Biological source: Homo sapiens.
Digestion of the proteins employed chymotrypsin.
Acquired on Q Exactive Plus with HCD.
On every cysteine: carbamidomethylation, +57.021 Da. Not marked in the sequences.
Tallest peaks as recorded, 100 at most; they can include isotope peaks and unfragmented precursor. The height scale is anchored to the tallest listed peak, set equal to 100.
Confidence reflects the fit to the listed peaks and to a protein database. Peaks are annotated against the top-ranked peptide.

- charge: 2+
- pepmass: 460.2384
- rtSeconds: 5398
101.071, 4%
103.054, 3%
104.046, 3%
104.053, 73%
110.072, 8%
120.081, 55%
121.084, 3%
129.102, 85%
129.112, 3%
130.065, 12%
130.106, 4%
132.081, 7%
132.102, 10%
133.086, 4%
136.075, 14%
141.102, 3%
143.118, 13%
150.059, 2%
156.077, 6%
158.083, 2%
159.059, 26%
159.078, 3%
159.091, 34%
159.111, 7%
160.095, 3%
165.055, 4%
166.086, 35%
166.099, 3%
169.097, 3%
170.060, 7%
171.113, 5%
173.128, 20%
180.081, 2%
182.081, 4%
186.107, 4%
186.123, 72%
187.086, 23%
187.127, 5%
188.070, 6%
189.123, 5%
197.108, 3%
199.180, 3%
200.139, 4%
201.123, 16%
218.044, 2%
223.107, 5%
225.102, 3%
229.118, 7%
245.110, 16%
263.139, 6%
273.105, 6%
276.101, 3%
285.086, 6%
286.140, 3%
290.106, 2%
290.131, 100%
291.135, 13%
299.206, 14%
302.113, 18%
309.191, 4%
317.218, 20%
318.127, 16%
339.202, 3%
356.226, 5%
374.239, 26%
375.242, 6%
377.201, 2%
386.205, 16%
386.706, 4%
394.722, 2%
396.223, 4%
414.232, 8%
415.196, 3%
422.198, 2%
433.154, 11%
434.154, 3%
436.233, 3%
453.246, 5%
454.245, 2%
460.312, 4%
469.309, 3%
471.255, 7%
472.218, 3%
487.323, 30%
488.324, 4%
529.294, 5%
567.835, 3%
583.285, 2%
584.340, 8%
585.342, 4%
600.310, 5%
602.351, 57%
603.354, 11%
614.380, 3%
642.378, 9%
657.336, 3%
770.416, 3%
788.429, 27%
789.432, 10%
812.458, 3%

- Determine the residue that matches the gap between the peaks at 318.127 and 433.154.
  The spacing comes out at 115.027. That corresponds to aspartate (D), residue mass 115.027.

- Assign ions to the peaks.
  - 132.102: y1 +L
- 189.123: y2 +G
- 317.218: y3 +K
- 374.239: y4 +G
- 487.323: y5 +L
- 602.351: y6 +D
- 788.429: y7 +W
- 394.722: y7 2+
- 318.127: b2 +MW
- 433.154: b3 +D
- 171.113: y2-H2O
- 299.206: y3-H2O
- 356.226: y4-H2O
- 584.340: y6-H2O
- 770.416: y7-H2O
- 386.205: y7-NH3 2+
- 290.131: a2
- 286.140: DLG internal
- 414.232: DLGK internal
- 415.196: WDL internal
- 472.218: WDLG internal
- 104.053: imm(M)
- 159.091: imm(W)
- 160.095: imm(W) M+1
- 291.135: a2 M+1
- 375.242: y4 M+1
- 386.706: y7-NH3 2+ M+1
- 434.154: b3 M+1
- 488.324: y5 M+1
- 585.342: y6-H2O M+1
- 603.354: y6 M+1
- 789.432: y7 M+1

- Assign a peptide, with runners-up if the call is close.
  1. MWDLGKGL	very strong, 99%